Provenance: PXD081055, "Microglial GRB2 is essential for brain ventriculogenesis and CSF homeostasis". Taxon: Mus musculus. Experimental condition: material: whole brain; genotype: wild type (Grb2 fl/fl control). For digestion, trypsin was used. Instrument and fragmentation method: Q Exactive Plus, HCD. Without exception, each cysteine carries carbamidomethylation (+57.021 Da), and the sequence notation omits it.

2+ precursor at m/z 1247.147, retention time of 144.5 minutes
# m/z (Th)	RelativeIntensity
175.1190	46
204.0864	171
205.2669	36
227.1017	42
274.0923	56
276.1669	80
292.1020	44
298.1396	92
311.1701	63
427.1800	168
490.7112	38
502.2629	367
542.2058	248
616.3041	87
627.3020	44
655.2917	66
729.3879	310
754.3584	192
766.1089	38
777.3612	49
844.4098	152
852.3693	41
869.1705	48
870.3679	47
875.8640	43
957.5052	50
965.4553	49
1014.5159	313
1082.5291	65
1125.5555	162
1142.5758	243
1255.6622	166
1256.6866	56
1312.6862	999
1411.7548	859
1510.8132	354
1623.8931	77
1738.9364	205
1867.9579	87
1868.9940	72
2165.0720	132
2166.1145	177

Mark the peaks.
175.1190 y1 +R; 276.1669 y2 +T; 502.2629 y4 +PE; 616.3041 y5 +N; 729.3879 y6 +L; 844.4098 y7 +D; 957.5052 y8 +L; 1014.5159 y9 +G; 1142.5758 y10 +Q; 1255.6622 y11 +L; 1312.6862 y12 +G; 1411.7548 y13 +V; 1510.8132 y14 +V; 1623.8931 y15 +L; 1738.9364 y16 +D; 1867.9579 y17 +E; 2165.0720 y20 +PAE; 870.3679 b8; 1082.5291 b10 +LV; 1125.5555 y10-17; 311.1701 b3-18; 852.3693 b8-18; 965.4553 b9-18; 227.1017 internal PE; 298.1396 internal PAE; 427.1800 internal PAEE; 542.2058 internal PAEED; 655.2917 internal PAEEDL

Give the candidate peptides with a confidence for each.
LSQPAEEDLVVGLQGLDLNPETR (confidence 99%)

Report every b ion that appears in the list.
b8 and b10.